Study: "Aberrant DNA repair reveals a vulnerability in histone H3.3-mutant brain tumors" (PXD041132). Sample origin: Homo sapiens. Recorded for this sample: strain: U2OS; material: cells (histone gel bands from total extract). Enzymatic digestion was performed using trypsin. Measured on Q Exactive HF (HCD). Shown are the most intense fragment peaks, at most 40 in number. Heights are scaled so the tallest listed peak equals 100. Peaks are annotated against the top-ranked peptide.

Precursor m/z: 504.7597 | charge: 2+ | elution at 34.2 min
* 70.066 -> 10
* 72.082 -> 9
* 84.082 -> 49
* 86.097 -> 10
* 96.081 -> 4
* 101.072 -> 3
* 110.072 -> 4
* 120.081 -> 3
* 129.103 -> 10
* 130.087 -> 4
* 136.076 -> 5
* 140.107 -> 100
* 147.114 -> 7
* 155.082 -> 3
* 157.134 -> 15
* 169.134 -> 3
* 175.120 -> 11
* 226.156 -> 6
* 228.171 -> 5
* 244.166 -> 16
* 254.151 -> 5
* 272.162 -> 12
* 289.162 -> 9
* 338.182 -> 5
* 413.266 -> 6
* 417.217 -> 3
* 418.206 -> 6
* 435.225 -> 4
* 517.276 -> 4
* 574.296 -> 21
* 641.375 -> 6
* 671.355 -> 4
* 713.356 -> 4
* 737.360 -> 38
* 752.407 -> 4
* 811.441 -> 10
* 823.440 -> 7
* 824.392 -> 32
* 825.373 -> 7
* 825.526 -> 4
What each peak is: Imm-V at 72.082, Imm-Y at 136.076, a1 at 157.134, y1 at 175.120, a2 at 244.166, b2-H2O at 254.151, b2 at 272.162, y2 at 289.162, b3-H2O at 417.217, y3 at 418.206, b3 at 435.225, y4 at 517.276, y5 at 574.296, y6 at 737.360, y7 at 824.392
Top candidate: K[Propionyl]SYGVENR
Certainty: very likely
Not ruled out: [Propionyl]-KSYGVENR (long shot)
Positional isomers that this scan does not fully resolve.
Modifications: propionylation on K1 | Monoisotopic mass: 1007.5036 Da | Precursor mass error: +1.2 ppm | Backbone bonds with an ion: 7 of 7 | Source protein: Retinoic acid-induced protein 3 (GPRC5A, Q8NFJ5) | Observed mass: 1007.505 Da | Order taken from the database: none